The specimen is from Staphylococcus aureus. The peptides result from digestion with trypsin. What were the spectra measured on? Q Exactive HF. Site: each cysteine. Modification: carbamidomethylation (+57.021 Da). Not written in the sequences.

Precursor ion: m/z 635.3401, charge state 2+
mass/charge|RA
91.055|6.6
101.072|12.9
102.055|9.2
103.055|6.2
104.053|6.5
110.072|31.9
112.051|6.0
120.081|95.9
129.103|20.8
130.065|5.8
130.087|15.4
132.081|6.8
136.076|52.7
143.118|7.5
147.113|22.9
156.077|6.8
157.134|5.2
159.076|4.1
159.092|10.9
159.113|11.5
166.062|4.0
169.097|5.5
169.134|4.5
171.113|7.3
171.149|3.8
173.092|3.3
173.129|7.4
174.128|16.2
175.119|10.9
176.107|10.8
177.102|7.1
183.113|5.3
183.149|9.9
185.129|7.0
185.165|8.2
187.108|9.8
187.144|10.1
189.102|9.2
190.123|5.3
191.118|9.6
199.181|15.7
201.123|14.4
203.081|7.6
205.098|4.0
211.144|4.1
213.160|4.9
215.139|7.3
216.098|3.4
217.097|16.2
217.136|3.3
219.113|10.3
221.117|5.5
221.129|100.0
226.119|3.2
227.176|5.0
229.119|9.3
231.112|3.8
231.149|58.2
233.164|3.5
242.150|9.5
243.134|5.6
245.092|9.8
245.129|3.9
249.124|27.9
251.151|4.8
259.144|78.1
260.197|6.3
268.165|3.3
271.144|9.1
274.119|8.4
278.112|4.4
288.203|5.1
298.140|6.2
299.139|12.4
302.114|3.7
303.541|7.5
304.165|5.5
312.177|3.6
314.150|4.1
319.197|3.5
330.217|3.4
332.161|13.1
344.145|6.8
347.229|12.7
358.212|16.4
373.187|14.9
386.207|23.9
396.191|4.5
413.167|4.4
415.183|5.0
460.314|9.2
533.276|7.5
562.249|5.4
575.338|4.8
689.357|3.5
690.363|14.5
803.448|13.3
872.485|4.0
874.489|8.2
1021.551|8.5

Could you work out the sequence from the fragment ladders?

Precursor m/z 635.3401, charge 2+, neutral mass 1268.666 Da.

y ladder (C-terminus first), start = water + proton (19.018):
y1 147.113: +128.095 = K
y2 260.197: +113.084 = L/I
y3 347.229: +87.032 = S
y4 460.314: +113.085 = L/I
y5 575.338: +115.024 = D
y6 690.363: +115.025 = D
y7 803.448: +113.085 = L/I
y8 874.489: +71.041 = A
y9 1021.551: +147.062 = F
End of the y ladder to MH+: 248.12 = perhaps F + T (order unknown)

With a proton (1.007) as the starting point, the b ladder from the N-terminus reads:
b2 249.124: +248.117 = perhaps F + T (order unknown)
b3 396.191: +147.067 = F

Combined: <248.117>FALDDLSLK. These steps give only the mass of each gap. L is written for L/I.

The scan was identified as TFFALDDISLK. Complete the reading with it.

248.117 Da is TF, whose residues add up to 248.116.
The peptide's calculated mass is 1268.665 Da.

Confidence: 0.99
Fragment annotation: 120.081 [immonium F] | 129.103 [y1-H2O] | 130.087 [y1-NH3] | 147.113 [y1] | 221.129 [a2] | 231.112 [b2-H2O] | 249.124 [b2] | 260.197 [y2] | 344.145 [internal LDD] | 347.229 [y3] | 396.191 [b3] | 415.183 [internal ALDD] | 460.314 [y4] | 575.338 [y5] | 690.363 [y6] | 803.448 [y7] | 874.489 [y8] | 1021.551 [y9]